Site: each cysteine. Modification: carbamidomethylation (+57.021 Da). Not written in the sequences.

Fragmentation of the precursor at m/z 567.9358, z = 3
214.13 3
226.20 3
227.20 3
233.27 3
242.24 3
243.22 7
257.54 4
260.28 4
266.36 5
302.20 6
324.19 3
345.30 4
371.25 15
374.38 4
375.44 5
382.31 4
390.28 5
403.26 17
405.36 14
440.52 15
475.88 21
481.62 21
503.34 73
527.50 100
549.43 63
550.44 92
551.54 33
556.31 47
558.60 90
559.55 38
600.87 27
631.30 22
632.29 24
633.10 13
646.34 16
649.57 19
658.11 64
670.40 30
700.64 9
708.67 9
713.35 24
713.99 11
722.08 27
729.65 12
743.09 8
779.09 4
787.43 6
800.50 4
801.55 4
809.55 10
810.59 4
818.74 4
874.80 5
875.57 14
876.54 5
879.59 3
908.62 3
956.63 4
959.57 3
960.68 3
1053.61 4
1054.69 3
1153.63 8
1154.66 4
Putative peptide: QMQNFPFYDKPMR
Conf.: 99%
Modified residues: none | Precursor error: +3.1 ppm | Share of listed intensity explained: 36% | Cleavages seen: 10 of 12 | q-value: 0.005 | Stretches of unproven order: P11-R13
Explained peaks: 403.26 (y3 +PMR) | 266.36 (y4^2+ +K) | 646.34 (y5 +D) | 809.55 (y6 +Y) | 405.36 (y6^2+) | 956.63 (y7 +F) | 1053.61 (y8 +P) | 527.50 (y8^2+) | 600.87 (y9^2+ +F) | 658.11 (y10^2+ +N) | 722.08 (y11^2+ +Q) | 481.62 (y11^3+) | 787.43 (y12^2+ +M) | 260.28 (b2 +QM) | 243.22 (b2-17) | 371.25 (b3-17) | 631.30 (b5-18) | 632.29 (b5-17) | 633.10 (b5-17 isotope) | 810.59 (y6 isotope) | 1054.69 (y8 isotope)

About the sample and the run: Derived from Arabidopsis thaliana. Protease for the digest: trypsin. Note that the instrument was LTQ Orbitrap Velos. Low-resolution MS/MS; allow 0.5 m/z on fragment masses.